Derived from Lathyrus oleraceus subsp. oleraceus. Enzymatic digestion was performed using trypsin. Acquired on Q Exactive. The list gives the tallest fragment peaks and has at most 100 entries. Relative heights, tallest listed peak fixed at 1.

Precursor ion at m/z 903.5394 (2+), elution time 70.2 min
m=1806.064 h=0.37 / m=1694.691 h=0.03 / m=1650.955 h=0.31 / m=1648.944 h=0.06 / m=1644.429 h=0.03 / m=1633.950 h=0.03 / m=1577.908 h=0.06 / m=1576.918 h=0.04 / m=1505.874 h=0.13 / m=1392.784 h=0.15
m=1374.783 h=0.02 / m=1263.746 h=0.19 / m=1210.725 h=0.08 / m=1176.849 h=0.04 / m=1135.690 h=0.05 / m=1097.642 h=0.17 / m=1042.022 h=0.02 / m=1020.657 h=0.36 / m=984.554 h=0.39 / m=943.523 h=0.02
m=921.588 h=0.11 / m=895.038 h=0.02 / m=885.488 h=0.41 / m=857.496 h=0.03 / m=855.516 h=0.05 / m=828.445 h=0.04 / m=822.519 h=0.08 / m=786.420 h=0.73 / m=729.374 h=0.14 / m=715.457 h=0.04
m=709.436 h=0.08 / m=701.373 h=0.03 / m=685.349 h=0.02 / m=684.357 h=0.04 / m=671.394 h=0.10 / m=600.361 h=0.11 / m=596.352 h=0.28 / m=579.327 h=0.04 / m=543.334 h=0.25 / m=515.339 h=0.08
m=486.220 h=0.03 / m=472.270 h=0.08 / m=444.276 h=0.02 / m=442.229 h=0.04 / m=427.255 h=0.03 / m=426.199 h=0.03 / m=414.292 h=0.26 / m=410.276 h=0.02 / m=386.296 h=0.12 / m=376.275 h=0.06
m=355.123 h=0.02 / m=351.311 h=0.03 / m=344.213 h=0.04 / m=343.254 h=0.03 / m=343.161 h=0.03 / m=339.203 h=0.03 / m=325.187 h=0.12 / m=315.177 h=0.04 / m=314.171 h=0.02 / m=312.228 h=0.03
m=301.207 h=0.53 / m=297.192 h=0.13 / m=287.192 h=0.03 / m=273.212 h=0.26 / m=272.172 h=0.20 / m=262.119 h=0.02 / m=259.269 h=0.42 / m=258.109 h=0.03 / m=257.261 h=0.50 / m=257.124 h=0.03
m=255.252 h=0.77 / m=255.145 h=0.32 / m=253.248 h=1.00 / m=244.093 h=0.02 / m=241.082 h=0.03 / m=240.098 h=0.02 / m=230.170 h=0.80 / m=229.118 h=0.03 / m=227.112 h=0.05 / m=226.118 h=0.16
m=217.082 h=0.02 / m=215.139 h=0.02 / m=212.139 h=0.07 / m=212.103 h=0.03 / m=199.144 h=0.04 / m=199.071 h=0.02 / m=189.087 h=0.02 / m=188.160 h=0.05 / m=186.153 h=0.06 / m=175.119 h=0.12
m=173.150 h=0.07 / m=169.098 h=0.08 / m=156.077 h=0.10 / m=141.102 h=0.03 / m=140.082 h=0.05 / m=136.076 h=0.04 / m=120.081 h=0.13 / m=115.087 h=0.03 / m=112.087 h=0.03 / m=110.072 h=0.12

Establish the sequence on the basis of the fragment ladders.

The 2+ precursor ion, m/z 903.5394, has neutral mass 1805.064 Da.

y series, read from the C-terminus, starting from water plus a proton (19.018):
y1 175.119: +156.101 = R
y2 272.172: +97.053 = P
y(n) 596.352: +324.180 = unidentified residues
y(n) 709.436: +113.084 = L/I
y(n) 822.519: +113.083 = L/I
y(n) 921.588: +99.069 = V
y(n) 1020.657: +99.069 = V
y(n) 1135.690: +115.033 = D
y(n) 1263.746: +128.056 = a gap, perhaps Q, or A + G
y(n) 1392.784: +129.038 = E
y(n) 1505.874: +113.090 = L/I
Last y ion to whole peptide (MH+): 300.20 = A with the terminal +229.16

b ladder, starting at 1.007 for a proton, read from the N-terminus:
b1 301.207: +300.200 = A with the terminal +229.16
b2 414.292: +113.085 = L/I
b3 543.334: +129.042 = E
b4 600.361: +57.027 = G
b5 671.394: +71.033 = A
b6 786.420: +115.026 = D
b7 885.488: +99.068 = V
b8 984.554: +99.066 = V
b9 1097.642: +113.088 = L/I
b10 1210.725: +113.083 = L/I

Together the steps give [TMT6plex]-ALEGADVVLL{324.180}PR, with each open stretch written as its mass. Read L as L or I.

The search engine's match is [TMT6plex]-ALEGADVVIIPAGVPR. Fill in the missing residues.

- PAGV: calculated 324.180, observed 324.180
Peptide mass: 1805.061 Da (calculated).

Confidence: firm
Fragment ions: 175.119 y1 | 272.172 y2 | 596.352 y6 | 709.436 y7 | 822.519 y8 | 921.588 y9 | 1020.657 y10 | 1135.690 y11 | 1263.746 y13 | 1392.784 y14 | 1505.874 y15 | 301.207 b1 | 414.292 b2 | 543.334 b3 | 600.361 b4 | 671.394 b5 | 786.420 b6 | 885.488 b7 | 984.554 b8 | 1097.642 b9 | 1210.725 b10 | 255.145 y2-NH3 | 579.327 y6-NH3 | 1374.783 y14-H2O | 273.212 a1 | 386.296 a2 | 515.339 a3 | 857.496 a7 | 1806.064 precursor | 141.102 int PA-CO | 169.098 int PA | 199.144 int VV | 226.118 int PAG | 240.098 int EGA-H2O | 244.093 int GAD | 258.109 int EGA | 312.228 int VVI | 314.171 int DVV | 325.187 int PAGV | 339.203 int IPAG | 343.161 int GADV | 427.255 int DVVI | 112.087 Imm-R-NH3 | 230.170 whole tag